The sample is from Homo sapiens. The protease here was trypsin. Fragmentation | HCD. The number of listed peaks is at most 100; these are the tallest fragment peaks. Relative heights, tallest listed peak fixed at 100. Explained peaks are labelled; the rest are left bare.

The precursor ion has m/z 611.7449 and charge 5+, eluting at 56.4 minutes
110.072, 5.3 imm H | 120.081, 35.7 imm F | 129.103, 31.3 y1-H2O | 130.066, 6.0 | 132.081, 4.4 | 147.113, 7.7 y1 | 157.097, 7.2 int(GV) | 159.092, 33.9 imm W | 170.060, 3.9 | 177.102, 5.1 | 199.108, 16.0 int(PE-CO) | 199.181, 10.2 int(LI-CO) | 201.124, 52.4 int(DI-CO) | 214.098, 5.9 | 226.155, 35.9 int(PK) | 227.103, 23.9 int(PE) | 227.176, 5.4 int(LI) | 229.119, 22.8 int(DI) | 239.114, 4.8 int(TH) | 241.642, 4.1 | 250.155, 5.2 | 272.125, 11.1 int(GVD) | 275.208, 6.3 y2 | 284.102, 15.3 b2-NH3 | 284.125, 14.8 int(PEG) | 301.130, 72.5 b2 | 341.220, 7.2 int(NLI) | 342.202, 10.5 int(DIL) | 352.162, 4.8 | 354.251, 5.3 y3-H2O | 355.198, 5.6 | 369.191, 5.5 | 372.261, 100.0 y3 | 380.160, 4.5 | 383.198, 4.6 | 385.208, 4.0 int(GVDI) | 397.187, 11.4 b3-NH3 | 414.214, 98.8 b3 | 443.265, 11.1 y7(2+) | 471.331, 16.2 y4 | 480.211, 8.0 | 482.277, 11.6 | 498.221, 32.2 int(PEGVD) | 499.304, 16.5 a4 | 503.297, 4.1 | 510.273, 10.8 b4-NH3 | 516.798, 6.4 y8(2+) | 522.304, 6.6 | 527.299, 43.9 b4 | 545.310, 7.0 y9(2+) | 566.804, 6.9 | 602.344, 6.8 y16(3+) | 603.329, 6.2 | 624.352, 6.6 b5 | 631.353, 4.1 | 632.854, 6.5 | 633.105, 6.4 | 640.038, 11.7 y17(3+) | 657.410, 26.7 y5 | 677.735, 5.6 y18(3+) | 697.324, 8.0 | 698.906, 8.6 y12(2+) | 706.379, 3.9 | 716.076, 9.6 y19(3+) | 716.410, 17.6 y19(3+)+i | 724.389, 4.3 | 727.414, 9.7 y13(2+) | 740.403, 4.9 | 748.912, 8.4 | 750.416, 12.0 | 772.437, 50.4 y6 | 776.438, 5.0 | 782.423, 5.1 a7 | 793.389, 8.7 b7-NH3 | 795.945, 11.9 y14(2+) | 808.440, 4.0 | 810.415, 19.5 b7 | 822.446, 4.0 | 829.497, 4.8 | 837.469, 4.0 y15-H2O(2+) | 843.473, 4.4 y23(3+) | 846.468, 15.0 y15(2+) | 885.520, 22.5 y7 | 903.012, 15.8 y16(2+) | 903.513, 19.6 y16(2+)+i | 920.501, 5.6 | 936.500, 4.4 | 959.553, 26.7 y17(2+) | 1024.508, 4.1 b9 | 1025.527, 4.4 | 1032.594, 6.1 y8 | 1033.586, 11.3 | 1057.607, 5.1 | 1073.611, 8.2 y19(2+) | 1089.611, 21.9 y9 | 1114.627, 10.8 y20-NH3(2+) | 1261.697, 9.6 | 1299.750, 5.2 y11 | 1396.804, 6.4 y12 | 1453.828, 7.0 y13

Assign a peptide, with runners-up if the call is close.
WNLIPEGVDILITHGPPLGFLDWVPKK
Confidence in the match: 99%
Close rivals: n/a